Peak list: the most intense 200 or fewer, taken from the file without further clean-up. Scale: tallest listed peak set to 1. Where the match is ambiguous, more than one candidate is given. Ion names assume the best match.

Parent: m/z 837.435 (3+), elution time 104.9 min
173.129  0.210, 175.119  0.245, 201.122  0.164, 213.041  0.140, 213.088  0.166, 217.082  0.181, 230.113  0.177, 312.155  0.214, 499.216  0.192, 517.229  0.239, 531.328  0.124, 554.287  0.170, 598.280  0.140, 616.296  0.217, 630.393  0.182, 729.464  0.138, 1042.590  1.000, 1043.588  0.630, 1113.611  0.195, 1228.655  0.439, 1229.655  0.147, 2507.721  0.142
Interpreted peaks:
175.119: y1+ +R
531.328: y5+
630.393: y6+ +V
729.464: y7+ +V
1042.590: y10+ +PTD
1228.655: y12+ +DA
217.082: b2+ +SE
517.229: b5+ +TQA
616.296: b6+ +V
499.216: b5-H2O+
598.280: b6-H2O+
173.129: int. SL-CO
201.122: int. SL
213.088: int. PD
230.113: int. TQ
312.155: int. VPD
554.287: int. PDVIE
1043.588: y10+ M+1
1229.655: y12+ M+1
Top hit: SETQAVPDVIEIDAPTDVVSLVGR, 90%
Mods: none | Precursor neutral mass: 2509.283 Da

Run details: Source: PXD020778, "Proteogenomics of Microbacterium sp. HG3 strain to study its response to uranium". The material is from Microbacterium sp. Proteins were digested with trypsin. MS/MS acquired on Q Exactive HF.